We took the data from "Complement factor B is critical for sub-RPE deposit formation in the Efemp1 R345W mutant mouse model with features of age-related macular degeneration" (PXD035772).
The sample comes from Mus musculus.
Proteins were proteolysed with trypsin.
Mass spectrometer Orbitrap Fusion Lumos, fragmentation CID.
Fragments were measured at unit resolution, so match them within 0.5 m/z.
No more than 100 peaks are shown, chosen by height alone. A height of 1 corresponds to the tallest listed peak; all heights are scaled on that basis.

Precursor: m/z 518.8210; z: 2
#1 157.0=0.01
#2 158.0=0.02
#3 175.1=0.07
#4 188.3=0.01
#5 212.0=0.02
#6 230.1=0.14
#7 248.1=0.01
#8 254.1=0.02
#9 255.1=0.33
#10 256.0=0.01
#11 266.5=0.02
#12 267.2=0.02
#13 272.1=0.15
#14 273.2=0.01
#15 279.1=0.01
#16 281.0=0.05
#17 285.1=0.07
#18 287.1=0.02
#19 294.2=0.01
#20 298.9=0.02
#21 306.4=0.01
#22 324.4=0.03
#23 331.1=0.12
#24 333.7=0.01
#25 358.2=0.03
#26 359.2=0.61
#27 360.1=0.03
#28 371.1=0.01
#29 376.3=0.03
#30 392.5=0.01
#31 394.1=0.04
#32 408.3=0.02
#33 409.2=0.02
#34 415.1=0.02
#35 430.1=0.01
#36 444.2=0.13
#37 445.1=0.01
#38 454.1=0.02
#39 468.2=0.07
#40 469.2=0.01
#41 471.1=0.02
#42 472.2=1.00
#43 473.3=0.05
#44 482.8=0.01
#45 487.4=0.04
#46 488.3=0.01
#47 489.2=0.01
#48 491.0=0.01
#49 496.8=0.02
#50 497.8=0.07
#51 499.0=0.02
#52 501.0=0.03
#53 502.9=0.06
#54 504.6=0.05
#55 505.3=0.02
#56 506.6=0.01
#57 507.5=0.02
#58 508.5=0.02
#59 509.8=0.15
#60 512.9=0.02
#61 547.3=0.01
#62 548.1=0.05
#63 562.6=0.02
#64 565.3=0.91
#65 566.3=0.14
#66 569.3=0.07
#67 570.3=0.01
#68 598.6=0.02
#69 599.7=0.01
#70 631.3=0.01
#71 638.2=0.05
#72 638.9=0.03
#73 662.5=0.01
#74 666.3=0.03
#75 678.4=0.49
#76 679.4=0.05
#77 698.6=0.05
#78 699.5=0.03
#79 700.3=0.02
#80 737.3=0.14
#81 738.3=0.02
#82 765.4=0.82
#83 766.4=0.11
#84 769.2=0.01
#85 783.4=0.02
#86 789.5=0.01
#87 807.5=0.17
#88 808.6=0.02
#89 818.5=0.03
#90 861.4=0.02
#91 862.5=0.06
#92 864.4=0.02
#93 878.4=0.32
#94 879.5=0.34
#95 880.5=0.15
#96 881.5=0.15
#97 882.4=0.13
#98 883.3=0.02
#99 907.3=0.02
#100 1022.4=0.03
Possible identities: {"[TMT6plex]-EIPPVPR": "99%"}
Mods: a TMT 6/10/11-plex tag on the N-terminus; Molecular formula: C45[13C]4H82N11[15N]O12; Backbone bonds with an ion: 6 of 6; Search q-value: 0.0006; Protein match: Collagen alpha-1(VIII) chain (Col8a1, Q00780); Residues: 92-98; Protein's organism: Mus musculus; Observed mass: 1035.627 Da
Annotation: [(472.2, "b2"), (565.3, "y5"), (765.4, "b5"), (359.2, "b1"), (678.4, "y6"), (255.1, "y2-NH3"), (272.1, "y2"), (509.8, "precursor-H2O(2+)"), (737.3, "a5"), (566.3, "y5 isotope"), (444.2, "a2"), (331.1, "a1"), (766.4, "b5 isotope"), (569.3, "b3"), (175.1, "y1"), (468.2, "y4"), (862.5, "b6"), (473.3, "b2 isotope"), (679.4, "y6 isotope"), (360.1, "b1 isotope"), (666.3, "b4"), (254.1, "y2-H2O"), (469.2, "y4 isotope"), (570.3, "b3 isotope")]